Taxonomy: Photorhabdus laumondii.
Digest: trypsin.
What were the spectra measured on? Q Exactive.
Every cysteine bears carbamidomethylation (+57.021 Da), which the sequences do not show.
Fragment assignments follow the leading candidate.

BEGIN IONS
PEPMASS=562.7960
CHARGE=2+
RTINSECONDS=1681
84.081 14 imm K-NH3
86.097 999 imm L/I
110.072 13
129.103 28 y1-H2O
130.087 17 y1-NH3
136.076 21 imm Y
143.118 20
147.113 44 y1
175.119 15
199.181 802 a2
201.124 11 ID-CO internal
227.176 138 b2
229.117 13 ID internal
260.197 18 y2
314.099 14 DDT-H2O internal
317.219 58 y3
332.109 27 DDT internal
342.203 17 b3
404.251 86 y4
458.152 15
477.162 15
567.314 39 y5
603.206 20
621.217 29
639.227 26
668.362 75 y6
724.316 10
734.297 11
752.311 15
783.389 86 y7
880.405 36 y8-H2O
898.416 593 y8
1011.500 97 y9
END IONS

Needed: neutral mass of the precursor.
1123.577 Da, obtained as 2 × (m/z − 1.00728).

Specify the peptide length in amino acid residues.
10 residues in total.

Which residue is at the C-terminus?
That is lysine (K).

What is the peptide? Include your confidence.
* LIDDTYSGIK (almost certain, 99%)

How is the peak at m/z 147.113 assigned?
What appears at m/z 147.113 is y1, namely the last residue (K), charge 1+.